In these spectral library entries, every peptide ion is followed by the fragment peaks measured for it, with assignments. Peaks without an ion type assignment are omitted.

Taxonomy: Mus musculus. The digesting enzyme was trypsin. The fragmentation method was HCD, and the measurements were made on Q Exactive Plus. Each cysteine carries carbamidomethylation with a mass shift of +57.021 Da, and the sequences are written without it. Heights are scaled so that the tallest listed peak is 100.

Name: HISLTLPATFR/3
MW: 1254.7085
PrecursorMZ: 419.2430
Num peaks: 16
110.0715 30 imm(H)
120.0810 40 imm(F)
141.1019 18 internal PA-CO
169.0977 7 internal PA
175.1185 25 y1
223.1546 38 a2
251.1496 57 b2
296.1655 16 y5++
423.2333 26 y3
433.2547 6 b4-H2O
451.2639 12 b4
494.2718 60 y4
524.3192 6 a5
534.3015 52 b5-H2O
552.3128 20 b5
591.3230 100 y5
Posterior probability: 0.99

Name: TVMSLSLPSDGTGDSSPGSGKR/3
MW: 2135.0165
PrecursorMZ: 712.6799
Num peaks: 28
173.1284 100 a2
175.1188 9 y1
201.1232 52 b2
219.0799 7 internal MS
270.1446 11 internal SLS-H2O
288.1551 9 internal SLS
300.1177 10 internal PSD
314.1530 11 b3-H2O
332.1626 7 b3
401.1855 19 b4-H2O
419.1956 9 b4
504.2862 6 y5
514.2683 6 b5-H2O
601.3429 21 y6
688.3723 6 y7
693.8132 5 y15-H2O++
702.8204 47 y15++
759.3619 6 y16++
775.4061 20 y8
802.8780 5 y17++
890.4311 5 y9
947.4504 14 y10
1048.4985 5 y11
1105.5226 18 y12
1220.5521 7 y13
1307.5876 10 y14
1386.6285 4 y15-H2O
1404.6367 56 y15
Posterior probability: 0.99